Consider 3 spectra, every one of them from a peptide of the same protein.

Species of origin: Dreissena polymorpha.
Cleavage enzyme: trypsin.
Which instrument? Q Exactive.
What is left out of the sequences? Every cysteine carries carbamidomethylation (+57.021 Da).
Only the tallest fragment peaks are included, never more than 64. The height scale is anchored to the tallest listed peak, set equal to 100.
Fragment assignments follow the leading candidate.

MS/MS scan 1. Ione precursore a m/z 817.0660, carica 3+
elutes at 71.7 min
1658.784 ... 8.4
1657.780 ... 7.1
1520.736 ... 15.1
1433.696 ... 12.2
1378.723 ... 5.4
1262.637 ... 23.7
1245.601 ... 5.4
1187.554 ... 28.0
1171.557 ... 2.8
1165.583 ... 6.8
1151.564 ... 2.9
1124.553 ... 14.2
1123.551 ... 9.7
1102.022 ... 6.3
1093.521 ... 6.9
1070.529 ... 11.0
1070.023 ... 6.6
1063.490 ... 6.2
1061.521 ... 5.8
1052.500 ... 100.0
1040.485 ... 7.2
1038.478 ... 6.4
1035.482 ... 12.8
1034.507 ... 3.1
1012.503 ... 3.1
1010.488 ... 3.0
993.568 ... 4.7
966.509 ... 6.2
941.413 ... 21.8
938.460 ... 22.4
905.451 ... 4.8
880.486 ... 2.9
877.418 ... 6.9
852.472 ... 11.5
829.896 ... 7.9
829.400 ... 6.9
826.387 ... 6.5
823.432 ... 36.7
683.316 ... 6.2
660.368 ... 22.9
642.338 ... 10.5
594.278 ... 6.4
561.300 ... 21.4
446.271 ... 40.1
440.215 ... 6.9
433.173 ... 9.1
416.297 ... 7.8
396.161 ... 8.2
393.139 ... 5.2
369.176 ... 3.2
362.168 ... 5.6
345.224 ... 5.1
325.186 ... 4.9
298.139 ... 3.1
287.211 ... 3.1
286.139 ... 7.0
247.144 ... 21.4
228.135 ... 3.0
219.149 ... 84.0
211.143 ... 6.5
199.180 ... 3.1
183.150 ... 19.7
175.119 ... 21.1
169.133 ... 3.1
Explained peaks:
- y1, 175.119
- y3, 345.224
- y4, 446.271
- y5, 561.300
- y6, 660.368
- y7, 823.432
- y8, 938.460
- y9, 1052.500
- y10, 1165.583
- y11, 1262.637
- y13, 1433.696
- y14, 1520.736
- y15, 1657.780
- y15++, 829.400
- y20++, 1102.022
- y21++, 1151.564
- b2, 247.144
- b3, 362.168
- b11, 1187.554
- b11++, 594.278
- y9-NH3, 1035.482
- y11-NH3, 1245.601
- y20-CH4SO++, 1070.023
- y20-NH3++, 1093.521
- b11-CH4SO, 1123.551
- a2, 219.149
- int PI-CO, 183.150
- int PI, 211.143
- int IN, 228.135
- int DGL, 286.139
- int NPI, 325.186
- int NDY, 393.139
- int HSGN, 396.161
- int DGLM(+15.99), 433.173
- int PIND, 440.215
- y15++ M+1, 829.896
- y20-CH4SO++ M+1, 1070.529
- y15 M+1, 1658.784
Top candidate: FVDGLM(+15.99)IHSGNPINDYVDTAVR
Probability correct: 0.99
Not ruled out: none found

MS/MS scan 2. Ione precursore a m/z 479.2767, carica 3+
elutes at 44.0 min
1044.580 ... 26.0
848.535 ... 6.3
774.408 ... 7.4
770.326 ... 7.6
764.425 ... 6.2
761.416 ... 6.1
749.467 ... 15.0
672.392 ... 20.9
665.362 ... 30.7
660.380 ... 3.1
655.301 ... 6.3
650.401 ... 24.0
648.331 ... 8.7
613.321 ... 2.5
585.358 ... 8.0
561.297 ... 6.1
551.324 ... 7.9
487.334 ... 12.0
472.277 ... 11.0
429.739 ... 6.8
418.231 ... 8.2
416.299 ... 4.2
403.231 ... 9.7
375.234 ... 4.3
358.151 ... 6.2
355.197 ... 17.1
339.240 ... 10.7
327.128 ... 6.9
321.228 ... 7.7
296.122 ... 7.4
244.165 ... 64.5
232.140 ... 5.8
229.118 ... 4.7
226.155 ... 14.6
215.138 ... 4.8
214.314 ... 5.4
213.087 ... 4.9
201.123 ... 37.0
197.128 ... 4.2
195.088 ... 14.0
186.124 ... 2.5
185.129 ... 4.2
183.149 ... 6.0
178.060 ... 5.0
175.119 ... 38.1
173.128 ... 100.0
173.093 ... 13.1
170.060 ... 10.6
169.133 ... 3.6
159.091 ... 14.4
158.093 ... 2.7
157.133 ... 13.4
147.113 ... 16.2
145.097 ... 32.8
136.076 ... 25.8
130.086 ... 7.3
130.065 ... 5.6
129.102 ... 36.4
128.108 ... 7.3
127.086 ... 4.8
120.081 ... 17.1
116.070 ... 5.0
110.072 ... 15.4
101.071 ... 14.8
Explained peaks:
- y1, 147.113
- y2, 244.165
- y4, 472.277
- y5, 585.358
- y6, 672.392
- b2, 226.155
- b3, 339.240
- b5, 551.324
- b6, 665.362
- b7, 764.425
- y1-H2O, 129.102
- y1-NH3, 130.086
- y3-H2O, 355.197
- b3-H2O, 321.228
- b6-NH3, 648.331
- int PDN, 327.128
Top candidate: KPLPDNVSIVEPK
Probability correct: 0.99
Not ruled out: none found

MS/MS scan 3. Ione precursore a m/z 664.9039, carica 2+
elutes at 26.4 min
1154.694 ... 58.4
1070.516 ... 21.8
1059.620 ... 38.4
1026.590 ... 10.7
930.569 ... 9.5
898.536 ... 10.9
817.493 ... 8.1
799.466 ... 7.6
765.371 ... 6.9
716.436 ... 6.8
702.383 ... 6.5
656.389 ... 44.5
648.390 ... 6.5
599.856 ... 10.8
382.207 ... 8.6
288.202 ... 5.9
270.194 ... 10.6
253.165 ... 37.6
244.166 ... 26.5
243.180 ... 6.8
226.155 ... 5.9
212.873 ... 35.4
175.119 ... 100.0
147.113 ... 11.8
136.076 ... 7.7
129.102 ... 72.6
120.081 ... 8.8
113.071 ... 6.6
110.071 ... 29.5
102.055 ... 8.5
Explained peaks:
- y1, 175.119
- y6, 716.436
- y7, 817.493
- y8, 930.569
- y9, 1059.620
- b2, 270.194
- b7, 799.466
- b8, 898.536
- b9, 1026.590
- b10, 1154.694
- y10-NH3++, 599.856
- b2-NH3, 253.165
- b3-NH3, 382.207
- precursor-NH3++, 656.389
- imm E, 102.055
Top candidate: IRELTSVVQKR
Probability correct: 0.99
Not ruled out: none found

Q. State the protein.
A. 40S ribosomal protein S3 (DPMN_117223, A0A9D4KPG3).

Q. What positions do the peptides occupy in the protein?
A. IRELTSVVQKR (66-76), FVDGLMIHSGNPINDYVDTAVR (152-173), KPLPDNVSIVEPK (202-214).

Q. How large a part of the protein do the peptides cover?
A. 19% (46 of 243 residues).